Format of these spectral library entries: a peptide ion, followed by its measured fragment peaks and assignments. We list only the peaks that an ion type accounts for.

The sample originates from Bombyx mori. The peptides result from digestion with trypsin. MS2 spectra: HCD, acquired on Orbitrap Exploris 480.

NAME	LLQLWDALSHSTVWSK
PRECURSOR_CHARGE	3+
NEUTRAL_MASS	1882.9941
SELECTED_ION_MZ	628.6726
mz	height	ion
199.181	1.00	a2
159.092	0.56	imm W
931.470	0.36	y8
227.177	0.33	b2
234.146	0.31	y2
425.218	0.26	int. LSHS
708.851	0.21	y12++
615.813	0.21	y11++
420.227	0.20	y3
355.233	0.20	b3
1230.615	0.17	y11
844.434	0.16	y7
558.295	0.15	y10++
707.371	0.15	y6
765.389	0.15	y13++
820.912	0.15	y14-NH3++
620.342	0.12	y5
1044.547	0.11	y9
1115.584	0.11	y10
//
ID confidence: 0.99

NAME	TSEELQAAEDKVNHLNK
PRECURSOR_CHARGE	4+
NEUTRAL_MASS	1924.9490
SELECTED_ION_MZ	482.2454
mz	height	ion
189.087	1.00	b2
261.156	0.97	y2
161.092	0.96	a2
619.829	0.75	y11++
447.174	0.73	b4
584.310	0.71	y10++
217.082	0.62	int. SE
675.349	0.57	y12-NH3++
244.130	0.49	y2-NH3
171.077	0.47	b2-H2O
300.120	0.47	b3-H2O
539.786	0.46	y9-H2O++
259.093	0.42	int. EE
625.343	0.36	y5
560.257	0.34	b5
374.242	0.32	y3
724.416	0.31	y6
346.127	0.30	int. SEE
548.791	0.29	y9++
241.082	0.29	int. EE-H2O
967.542	0.27	y8
707.382	0.26	y6-NH3
242.152	0.23	int. LQ
429.163	0.22	b4-H2O
318.131	0.22	b3
611.317	0.21	y11-NH3++
231.098	0.20	int. EE-CO
542.251	0.19	b5-H2O
484.771	0.18	y8++ M+1
484.270	0.18	y8++
372.178	0.18	int. EEL
173.093	0.17	int. AE-CO
201.088	0.17	int. AE
//
ID confidence: 0.99

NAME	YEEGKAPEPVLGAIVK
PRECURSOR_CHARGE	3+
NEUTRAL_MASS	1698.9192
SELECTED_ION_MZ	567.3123
mz	height	ion
265.119	1.00	a2
1022.628	0.60	y10
796.533	0.57	y8
600.410	0.54	y6
293.114	0.47	b2
242.151	0.38	int. LGA
246.182	0.31	y2
487.324	0.31	y5
386.204	0.30	int. EGKA
438.273	0.18	int. PVLGA
678.310	0.18	b6
398.771	0.18	y8++
699.477	0.17	y7
1093.665	0.15	y11
904.400	0.15	b8
//
ID confidence: 0.99

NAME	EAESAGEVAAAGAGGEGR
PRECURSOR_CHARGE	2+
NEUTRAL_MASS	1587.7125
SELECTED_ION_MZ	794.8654
mz	height	ion
816.398	1.00	y10
1101.532	0.80	y13
915.466	0.57	y11
745.361	0.55	y9
603.286	0.42	y7
674.328	0.39	y8
1172.569	0.26	y14
1259.602	0.25	y15
201.088	0.23	b2
1044.508	0.19	y12
183.077	0.16	b2-H2O
475.228	0.14	y5
173.093	0.13	a2
232.141	0.12	y2
312.120	0.11	b3-H2O
175.119	0.11	y1
527.211	0.11	b6-H2O
270.109	0.11	int. AES-H2O
330.130	0.11	b3
399.150	0.10	b4-H2O
258.110	0.10	int. AGE
470.188	0.09	b5-H2O
199.072	0.09	int. ES-H2O
656.250	0.08	b7-H2O
345.141	0.08	int. ESAG
546.267	0.07	y6
187.072	0.07	int. GE
288.120	0.07	int. AES
217.082	0.06	int. ES
545.221	0.06	b6
216.098	0.05	int. SAG
755.321	0.05	b8-H2O
488.200	0.04	b5
773.333	0.04	b8
1388.645	0.04	y16
159.077	0.04	int. SA
417.162	0.04	b4
286.141	0.04	int. GEV
418.210	0.04	y4
//
ID confidence: 0.99

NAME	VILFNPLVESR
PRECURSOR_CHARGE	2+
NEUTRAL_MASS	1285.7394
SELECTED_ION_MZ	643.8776
mz	height	ion
700.401	1.00	y6
185.165	0.94	a2
1074.597	0.84	y9
213.160	0.84	b2
961.513	0.76	y8
814.445	0.65	y7
326.245	0.20	b3
262.152	0.18	y2
233.165	0.18	int. LF-CO
175.119	0.16	y1
261.161	0.11	int. LF
183.150	0.11	int. PL-CO
490.264	0.10	y4
391.195	0.10	y3
350.704	0.10	y6++
211.145	0.09	int. PL
262.119	0.08	int. FN
375.206	0.07	int. LFN
603.348	0.07	y5
199.181	0.07	int. IL-CO
797.423	0.06	y7-NH3
227.176	0.06	int. IL
683.373	0.06	y6-NH3
1187.680	0.03	y10
325.190	0.03	int. NPL
310.214	0.03	int. PLV
796.430	0.03	y7-H2O
158.093	0.03	y1-NH3
245.128	0.03	y2-NH3
212.105	0.02	int. NP
//
ID confidence: 0.99